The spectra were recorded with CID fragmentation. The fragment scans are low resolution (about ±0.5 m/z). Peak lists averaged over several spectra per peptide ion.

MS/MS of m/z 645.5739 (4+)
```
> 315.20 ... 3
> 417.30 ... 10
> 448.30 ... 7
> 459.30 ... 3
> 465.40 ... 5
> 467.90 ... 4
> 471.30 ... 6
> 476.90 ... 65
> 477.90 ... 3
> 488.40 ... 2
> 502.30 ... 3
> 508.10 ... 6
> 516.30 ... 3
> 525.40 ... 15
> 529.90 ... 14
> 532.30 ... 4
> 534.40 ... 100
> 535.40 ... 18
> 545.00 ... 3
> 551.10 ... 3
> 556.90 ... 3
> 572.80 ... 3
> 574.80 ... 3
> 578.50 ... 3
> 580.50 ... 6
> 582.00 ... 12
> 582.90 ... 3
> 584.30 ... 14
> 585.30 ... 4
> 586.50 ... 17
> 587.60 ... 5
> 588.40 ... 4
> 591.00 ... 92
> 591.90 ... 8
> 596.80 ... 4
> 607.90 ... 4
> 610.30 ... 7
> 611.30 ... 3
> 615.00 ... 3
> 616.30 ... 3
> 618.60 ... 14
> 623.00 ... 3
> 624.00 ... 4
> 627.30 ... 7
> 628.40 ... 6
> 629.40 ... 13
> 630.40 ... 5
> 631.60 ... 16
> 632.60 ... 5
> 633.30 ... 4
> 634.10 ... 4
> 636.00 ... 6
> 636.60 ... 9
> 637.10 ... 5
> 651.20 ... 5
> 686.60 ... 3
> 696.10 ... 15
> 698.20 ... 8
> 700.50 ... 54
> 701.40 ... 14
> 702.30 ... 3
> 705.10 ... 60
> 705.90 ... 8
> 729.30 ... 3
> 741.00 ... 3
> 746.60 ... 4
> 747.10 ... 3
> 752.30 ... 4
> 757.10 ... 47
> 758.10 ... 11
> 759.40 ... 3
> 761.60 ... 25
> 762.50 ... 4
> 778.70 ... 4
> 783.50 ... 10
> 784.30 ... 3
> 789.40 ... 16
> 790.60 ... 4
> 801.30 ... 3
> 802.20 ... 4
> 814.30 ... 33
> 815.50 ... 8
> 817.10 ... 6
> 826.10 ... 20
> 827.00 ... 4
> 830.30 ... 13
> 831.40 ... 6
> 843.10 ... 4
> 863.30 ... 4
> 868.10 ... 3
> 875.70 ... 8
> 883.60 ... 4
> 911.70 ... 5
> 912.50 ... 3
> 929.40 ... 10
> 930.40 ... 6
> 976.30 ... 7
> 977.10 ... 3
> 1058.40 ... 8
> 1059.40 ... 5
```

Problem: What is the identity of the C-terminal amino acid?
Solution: R = arginine.

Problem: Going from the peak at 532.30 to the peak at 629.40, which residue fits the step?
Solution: The spacing comes out at 97.10. That corresponds to proline (P), residue mass 97.05.

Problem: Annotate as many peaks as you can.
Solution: y4+ (417.30) | y5+ +D (532.30) | y6+ +P (629.40) | y9++ +GHE (476.90) | y10++ +D (534.40) | y11++ +L (591.00) | y13++ +EV (705.10) | y14++ +L (761.60) | y15++ +E (826.10) | b4+ (471.30) | b7+ +PYV (830.30) | b8+ +V (929.40) | b9+ +E (1058.40) | b9++ (529.90) | b10++ +L (586.50) | b12++ +EV (700.50) | b13++ +L (757.10) | b14++ +D (814.30) | y6+ isotope (630.40) | b7+ isotope (831.40) | b8+ isotope (930.40) | b9+ isotope (1059.40)

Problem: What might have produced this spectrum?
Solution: DVQKPYVVELEVLDGHEPDGGQR, 99%

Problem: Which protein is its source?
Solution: Acyl-coenzyme A thioesterase 2, mitochondrial (Acot2, O55171), residues 138 to 160.

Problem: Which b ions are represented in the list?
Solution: b4, b7, b8, b9, b10, b12, b13 and b14.

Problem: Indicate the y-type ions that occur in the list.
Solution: y4, y5, y6, y9, y10, y11, y13, y14 and y15.